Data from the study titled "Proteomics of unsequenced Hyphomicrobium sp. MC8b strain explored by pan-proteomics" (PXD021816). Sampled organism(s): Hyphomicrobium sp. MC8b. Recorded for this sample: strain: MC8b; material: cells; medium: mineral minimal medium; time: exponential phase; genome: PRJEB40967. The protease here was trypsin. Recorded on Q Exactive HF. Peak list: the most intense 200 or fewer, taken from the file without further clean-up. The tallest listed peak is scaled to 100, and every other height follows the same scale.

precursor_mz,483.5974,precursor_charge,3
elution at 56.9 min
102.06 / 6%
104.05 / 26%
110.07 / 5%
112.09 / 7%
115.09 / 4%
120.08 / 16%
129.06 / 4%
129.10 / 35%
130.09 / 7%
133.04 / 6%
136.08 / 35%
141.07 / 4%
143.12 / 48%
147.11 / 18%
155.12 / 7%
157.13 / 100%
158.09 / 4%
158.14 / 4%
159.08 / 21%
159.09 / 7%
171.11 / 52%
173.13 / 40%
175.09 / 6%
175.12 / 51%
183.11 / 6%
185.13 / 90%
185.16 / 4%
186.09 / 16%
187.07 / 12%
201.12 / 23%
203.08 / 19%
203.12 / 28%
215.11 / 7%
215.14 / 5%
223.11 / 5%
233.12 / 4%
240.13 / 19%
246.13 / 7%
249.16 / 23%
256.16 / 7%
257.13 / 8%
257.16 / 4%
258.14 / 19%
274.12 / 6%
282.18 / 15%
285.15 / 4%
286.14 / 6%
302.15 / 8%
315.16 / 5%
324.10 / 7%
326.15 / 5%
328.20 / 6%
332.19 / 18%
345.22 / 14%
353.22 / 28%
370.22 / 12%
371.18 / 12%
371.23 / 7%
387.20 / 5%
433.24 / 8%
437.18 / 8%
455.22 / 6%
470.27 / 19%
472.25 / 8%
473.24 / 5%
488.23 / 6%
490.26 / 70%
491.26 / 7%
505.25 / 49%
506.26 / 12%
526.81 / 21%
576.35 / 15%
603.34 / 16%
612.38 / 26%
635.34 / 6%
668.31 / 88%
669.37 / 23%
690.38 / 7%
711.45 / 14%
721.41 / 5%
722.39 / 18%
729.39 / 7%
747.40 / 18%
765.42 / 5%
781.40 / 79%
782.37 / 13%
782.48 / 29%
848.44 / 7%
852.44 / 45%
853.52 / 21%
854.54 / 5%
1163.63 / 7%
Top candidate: VAMVSLTGSIGTGQK
P(correct): 0.99
PTMs: none | Elemental formula: C61H109N17O21S | Calculated monoisotopic mass: 1447.7705 Da | Mass error: -0.1 ppm | Cleavages seen: 9 of 14 | Stretches of unproven order: V1-A2, V4-L6, G8-S9, G13-Q14
Fragment annotation: 147.11 y1+, 332.19 y3+, 433.24 y4+, 490.26 y5+, 603.34 y6+, 747.40 y8+, 848.44 y9+, 171.11 b2+, 302.15 b3+, 129.10 y1-H2O+, 130.09 y1-NH3+, 257.16 y2-H2O+, 258.14 y2-NH3+, 315.16 y3-NH3+, 472.25 y5-H2O+, 473.24 y5-NH3+, 729.39 y8-H2O+, 143.12 a2+, 104.05 immonium M, 491.26 y5+ isotope
Likely interfering peptide: IAAVNLRPL [z=2] - 185.13 b2+, 256.16 b3+, 612.38 y5+, 711.45 y6+, 782.48 y7+, 853.52 y8+